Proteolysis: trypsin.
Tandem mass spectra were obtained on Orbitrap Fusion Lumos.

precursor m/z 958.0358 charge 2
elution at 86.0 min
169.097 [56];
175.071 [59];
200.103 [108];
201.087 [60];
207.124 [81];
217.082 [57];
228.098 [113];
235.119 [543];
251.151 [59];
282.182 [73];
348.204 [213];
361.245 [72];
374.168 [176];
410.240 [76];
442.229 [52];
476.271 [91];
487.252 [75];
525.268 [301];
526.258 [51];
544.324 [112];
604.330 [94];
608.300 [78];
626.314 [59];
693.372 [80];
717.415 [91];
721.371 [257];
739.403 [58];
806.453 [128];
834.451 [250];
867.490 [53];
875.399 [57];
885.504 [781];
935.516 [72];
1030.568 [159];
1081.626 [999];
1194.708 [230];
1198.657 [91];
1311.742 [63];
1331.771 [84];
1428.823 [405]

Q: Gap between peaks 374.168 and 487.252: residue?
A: The difference is 113.084, which corresponds to leucine or isoleucine (L/I), residue mass 113.084.

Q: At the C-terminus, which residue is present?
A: K, lysine.

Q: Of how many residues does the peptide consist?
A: Length: 18 residues.

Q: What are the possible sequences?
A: SSAQLPHLPVPALQDTLK
Confidence: confident
Close rivals: none close

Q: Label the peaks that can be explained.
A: 361.25 y3, 476.27 y4, 604.33 y5, 717.42 y6, 885.50 y8, 1081.63 y10, 1194.71 y11, 1331.77 y12, 1428.82 y13, 175.07 b2, 374.17 b4, 487.25 b5, 834.45 b8, 1030.57 b10, 1198.66 b12, 1311.74 b13, 867.49 y8-H2O, 228.10 b3-H2O, 806.45 a8, 169.10 internal PA, 200.10 internal AQ, 207.12 internal PH-CO, 217.08 internal DT, 235.12 internal PH, 251.15 internal HL, 282.18 internal PAL, 348.20 internal LPH, 410.24 internal AQLP, 525.27 internal PALQD, 544.32 internal PHLPV, 626.31 internal PALQDT

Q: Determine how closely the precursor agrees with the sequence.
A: The calculated m/z equals 958.0360; accordingly, the error equals -0.2 ppm.

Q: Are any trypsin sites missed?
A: No missed cleavages.